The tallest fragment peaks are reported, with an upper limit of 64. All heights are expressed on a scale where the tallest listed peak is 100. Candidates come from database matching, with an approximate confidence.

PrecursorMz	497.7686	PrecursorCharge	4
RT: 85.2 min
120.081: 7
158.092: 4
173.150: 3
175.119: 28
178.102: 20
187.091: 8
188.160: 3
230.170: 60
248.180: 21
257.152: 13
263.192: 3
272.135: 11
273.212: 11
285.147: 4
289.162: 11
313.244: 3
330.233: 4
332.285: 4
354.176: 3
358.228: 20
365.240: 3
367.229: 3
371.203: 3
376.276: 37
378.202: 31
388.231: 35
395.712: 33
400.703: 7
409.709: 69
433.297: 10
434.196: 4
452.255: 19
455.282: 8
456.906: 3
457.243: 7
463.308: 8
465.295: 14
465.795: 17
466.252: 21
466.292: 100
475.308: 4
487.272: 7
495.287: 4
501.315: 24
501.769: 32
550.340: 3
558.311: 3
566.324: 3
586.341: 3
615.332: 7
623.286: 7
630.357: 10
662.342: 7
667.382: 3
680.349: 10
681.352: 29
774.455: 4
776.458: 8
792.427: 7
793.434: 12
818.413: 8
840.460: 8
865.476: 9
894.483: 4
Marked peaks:
158.092 y1-17
175.119 y1
230.170 tag ion
272.135 y2-17
289.162 y2
330.233 a1
358.228 b1
371.203 y3-17
388.231 y3
400.703 b5-18(2+)
409.709 b5(2+)
457.243 b6-18(2+)
466.252 b6(2+)
495.287 b2
501.315 y4
501.769 b7(2+)
558.311 b8(2+)
566.324 b3
615.332 b9(2+)
630.357 y5
681.352 b4
818.413 b5
Putative peptide: (tmt)-QHADHLALNEEIVNR
Probability: 0.99
Mods: a TMT 6/10/11-plex tag on the N-terminus | Elemental formula: C82[13C]4H139N26[15N]O27 | Theoretical neutral mass: 1987.0438 Da | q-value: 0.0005 | Measured neutral mass: 1987.045 Da

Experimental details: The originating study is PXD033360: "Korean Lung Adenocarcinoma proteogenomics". The sample under study is from Homo sapiens. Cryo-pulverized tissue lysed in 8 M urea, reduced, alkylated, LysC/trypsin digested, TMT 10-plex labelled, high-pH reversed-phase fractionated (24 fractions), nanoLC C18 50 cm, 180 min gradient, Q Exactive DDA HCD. For digestion, trypsin was used. Acquisition details: instrument Q Exactive, fragmentation HCD.